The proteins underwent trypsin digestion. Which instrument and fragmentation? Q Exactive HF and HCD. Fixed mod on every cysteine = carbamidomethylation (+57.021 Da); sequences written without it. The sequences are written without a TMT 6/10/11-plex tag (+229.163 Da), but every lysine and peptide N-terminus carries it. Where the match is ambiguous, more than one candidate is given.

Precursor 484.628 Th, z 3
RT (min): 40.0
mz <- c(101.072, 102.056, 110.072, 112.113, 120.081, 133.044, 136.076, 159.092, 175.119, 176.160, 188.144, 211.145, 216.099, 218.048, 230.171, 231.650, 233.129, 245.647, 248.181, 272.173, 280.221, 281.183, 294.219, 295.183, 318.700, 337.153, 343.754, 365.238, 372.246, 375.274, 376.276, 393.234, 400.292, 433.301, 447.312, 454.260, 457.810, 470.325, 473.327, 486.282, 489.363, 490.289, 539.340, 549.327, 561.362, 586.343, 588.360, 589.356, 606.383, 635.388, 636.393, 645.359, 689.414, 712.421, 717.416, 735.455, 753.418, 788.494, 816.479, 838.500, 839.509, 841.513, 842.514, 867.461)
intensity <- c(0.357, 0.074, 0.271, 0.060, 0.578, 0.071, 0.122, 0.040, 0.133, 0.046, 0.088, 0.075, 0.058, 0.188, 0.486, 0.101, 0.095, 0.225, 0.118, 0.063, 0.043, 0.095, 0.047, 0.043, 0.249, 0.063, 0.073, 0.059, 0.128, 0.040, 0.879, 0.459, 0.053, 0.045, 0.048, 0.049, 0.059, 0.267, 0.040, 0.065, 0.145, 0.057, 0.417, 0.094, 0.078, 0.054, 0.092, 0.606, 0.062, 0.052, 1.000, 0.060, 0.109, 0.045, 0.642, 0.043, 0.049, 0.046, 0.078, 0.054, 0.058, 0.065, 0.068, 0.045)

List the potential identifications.
YPVQVPYK
Certainty: high

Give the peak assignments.
imm. Q = 101.072, imm. Y = 136.076, cleaved tag = 230.171, y(3)^2 = 318.700, a(1) = 365.238, y(1) = 376.276, b(1) = 393.234, b(2) = 490.289, y(2) = 539.340, a(3) = 561.362, b(3) = 589.356, y(3) = 636.393, a(4) = 689.414, b(4) = 717.416, y(4) = 735.455, b(5) = 816.479

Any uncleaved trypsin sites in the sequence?
No.

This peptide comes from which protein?
General transcription factor II-I repeat domain-containing protein 1 (Gtf2ird1, A0A0G2K5X2), residues 710 to 717.